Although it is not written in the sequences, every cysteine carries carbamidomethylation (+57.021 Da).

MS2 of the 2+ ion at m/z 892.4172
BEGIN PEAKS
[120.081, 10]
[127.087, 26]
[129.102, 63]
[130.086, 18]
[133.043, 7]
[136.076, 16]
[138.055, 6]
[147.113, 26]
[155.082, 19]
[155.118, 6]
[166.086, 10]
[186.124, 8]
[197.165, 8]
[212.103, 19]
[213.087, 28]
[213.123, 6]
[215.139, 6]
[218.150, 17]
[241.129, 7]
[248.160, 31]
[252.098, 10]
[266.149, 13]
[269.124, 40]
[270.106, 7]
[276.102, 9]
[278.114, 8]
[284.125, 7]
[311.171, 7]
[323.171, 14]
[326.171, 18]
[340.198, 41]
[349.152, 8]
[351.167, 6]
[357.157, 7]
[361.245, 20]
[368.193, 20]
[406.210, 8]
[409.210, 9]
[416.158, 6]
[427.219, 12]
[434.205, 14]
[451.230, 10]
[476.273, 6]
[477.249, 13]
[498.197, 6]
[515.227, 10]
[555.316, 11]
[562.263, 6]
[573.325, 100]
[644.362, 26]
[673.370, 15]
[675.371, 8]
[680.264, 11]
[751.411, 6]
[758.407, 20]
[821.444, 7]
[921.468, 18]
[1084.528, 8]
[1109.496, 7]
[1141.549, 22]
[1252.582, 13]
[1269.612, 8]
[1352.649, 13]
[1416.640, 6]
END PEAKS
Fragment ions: 147.113 -> y1 +K, 248.160 -> y2 +T, 361.245 -> y3 +L, 476.273 -> y4 +D, 573.325 -> y5 +P, 644.362 -> y6 +A, 758.407 -> y7 +N, 921.468 -> y8 +Y, 1084.528 -> y9 +Y, 1141.549 -> y10 +G, 1269.612 -> y11 +Q, 1416.640 -> y12 +M[Oxidation], 155.082 -> b2 +GP, 269.124 -> b3 +N, 368.193 -> b4 +V, 515.227 -> b5 +M[Oxidation], 129.102 -> y1-H2O, 130.086 -> y1-NH3, 555.316 -> y5-H2O, 1252.582 -> y11-NH3, 1352.649 -> y12-CH4SO, 252.098 -> b3-NH3, 351.167 -> b4-NH3, 451.230 -> b5-CH4SO, 498.197 -> b5-NH3, 127.087 -> a2, 241.129 -> a3, 340.198 -> a4, 212.103 -> internal-PN, 213.087 -> internal-PD, 215.139 -> internal-LT, 276.102 -> internal-M[Oxidation]Q, 278.114 -> internal-YN, 284.125 -> internal-APD, 311.171 -> internal-PNV, 326.171 -> internal-PDL, 349.152 -> internal-QGY, 427.219 -> internal-PDLT, 136.076 -> imm. Y
Proposed peptides:
1) GPNVM[Oxidation]QGYYNAPDLTK | secure
Modifications: oxidation on M5 | Molecular formula: C78H118N20O26S | Calculated monoisotopic mass: 1782.8247 Da | Mass error: -2.7 ppm | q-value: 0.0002 | Source protein: AMP-binding enzyme family protein (TDE_2186, Q73KN1) | Residues: 384-399 | Taxon: Treponema denticola | Precursor neutral mass: 1782.820 Da | Residues the ladder does not order: G1-P2

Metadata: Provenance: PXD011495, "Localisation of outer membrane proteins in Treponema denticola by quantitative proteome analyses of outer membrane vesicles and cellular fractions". Sample source (organism): Treponema denticola ATCC 35405. The sample: strain: ATCC 35405. enzyme=trypsin. MS/MS acquired on Q Exactive.